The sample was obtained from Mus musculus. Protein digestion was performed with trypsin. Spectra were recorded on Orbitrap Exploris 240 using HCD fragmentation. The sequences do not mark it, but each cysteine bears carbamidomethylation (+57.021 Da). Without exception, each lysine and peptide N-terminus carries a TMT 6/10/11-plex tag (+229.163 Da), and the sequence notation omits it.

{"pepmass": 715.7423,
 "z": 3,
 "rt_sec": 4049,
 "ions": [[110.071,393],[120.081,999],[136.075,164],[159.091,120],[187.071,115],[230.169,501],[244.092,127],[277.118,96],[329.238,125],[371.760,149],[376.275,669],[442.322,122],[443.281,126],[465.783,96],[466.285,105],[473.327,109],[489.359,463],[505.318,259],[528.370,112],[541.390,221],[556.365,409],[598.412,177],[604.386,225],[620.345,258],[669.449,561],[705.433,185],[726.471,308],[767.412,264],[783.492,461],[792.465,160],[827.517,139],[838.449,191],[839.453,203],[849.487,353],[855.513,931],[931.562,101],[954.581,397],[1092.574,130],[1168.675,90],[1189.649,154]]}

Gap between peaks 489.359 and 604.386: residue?
Difference 115.027, in line with aspartate (D) (residue mass 115.027).

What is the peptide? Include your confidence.
VNIIGEVVDQGSTDLK, probability 99%

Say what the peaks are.
- y1, 376.28
- y2, 489.36
- y3, 604.39
- y4, 705.43
- y5, 792.47
- y6, 849.49
- y8, 1092.57
- b1, 329.24
- b2, 443.28
- b3, 556.37
- b4, 669.45
- b5, 726.47
- b6, 855.51
- b7, 954.58
- b9, 1168.68
- a3, 528.37
- a6, 827.52
- internal GE, 187.07
- internal DQ, 244.09
- intact tag, 230.17

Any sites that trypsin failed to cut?
No site was missed.

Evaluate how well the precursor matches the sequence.
The calculated m/z is 715.7438, so the error is -2.0 ppm.

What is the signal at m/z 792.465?
The ion y5 accounts for m/z 792.465: the last 5 residues (STDLK), charge 1+.